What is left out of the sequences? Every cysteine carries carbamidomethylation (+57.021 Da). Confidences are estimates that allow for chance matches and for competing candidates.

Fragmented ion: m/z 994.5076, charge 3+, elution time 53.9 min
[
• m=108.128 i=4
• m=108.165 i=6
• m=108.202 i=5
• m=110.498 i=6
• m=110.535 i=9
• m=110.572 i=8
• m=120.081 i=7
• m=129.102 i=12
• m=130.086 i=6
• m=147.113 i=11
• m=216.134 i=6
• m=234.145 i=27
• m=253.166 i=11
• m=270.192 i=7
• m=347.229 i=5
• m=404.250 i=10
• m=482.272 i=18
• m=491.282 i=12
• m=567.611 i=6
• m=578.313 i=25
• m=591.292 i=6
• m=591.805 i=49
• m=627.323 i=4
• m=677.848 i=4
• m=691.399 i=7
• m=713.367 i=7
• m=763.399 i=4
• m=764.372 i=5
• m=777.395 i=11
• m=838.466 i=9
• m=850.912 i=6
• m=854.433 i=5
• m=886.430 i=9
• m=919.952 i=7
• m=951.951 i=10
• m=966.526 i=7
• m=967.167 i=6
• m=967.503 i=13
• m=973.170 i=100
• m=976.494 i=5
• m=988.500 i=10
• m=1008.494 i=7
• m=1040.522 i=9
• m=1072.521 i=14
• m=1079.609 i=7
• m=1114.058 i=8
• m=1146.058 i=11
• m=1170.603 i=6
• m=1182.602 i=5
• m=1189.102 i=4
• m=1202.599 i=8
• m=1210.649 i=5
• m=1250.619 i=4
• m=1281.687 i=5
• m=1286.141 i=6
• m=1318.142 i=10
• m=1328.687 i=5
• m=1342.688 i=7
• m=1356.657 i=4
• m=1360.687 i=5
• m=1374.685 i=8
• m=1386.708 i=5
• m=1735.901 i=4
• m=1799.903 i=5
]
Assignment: LRPDRVAMQDATAQM(+15.99)AMLQFISSGLSK
Probability: 99%
Close rivals: n/a
Modified residues: oxidation on M15; Chemical formula: C126H213N37O40S3; Theoretical neutral mass: 2980.4933 Da; Mass error: +2.6 ppm; Explained intensity: 76%; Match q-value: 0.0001
Explained peaks: {"y1": 147.113, "y2": 234.145, "y3": 347.229, "y4": 404.250, "y5": 491.282, "y6": 578.313, "y7": 691.399, "y8": 838.466, "y9": 966.526, "y10": 1079.609, "y11": 1210.649, "y12": 1281.687, "y17": 1799.903, "y23 2+": 1250.619, "y25 2+": 1356.657, "b2": 270.192, "b4": 482.272, "b10": 1182.602, "b10 2+": 591.805, "b11 2+": 627.323, "b12 2+": 677.848, "b13 2+": 713.367, "b14 2+": 777.395, "b15 2+": 850.912, "b16 2+": 886.430, "b17 2+": 951.951, "b18 2+": 1008.494, "b19 2+": 1072.521, "b20 2+": 1146.058, "b21 2+": 1202.599, "b24 2+": 1318.142, "b25 2+": 1374.685, "y1-H2O": 129.102, "y1-NH3": 130.086, "y2-H2O": 216.134, "y17-CH4SO": 1735.901, "b2-NH3": 253.166, "p-CH4SO 3+": 973.170, "p-H2O 3+": 988.500, "immonium F": 120.081}

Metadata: The biological material was derived from Homo sapiens. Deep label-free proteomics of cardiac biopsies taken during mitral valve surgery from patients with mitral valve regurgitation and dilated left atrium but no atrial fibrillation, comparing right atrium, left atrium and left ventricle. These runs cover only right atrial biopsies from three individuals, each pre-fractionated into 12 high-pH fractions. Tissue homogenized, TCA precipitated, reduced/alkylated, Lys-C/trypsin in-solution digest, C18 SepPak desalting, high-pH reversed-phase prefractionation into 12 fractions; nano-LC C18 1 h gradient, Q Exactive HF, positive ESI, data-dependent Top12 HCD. Recorded for this sample: material: right atrium biopsy; clinical group: mitral valve regurgitation; fraction: 6. The proteins had been digested by trypsin. Fragmentation | HCD.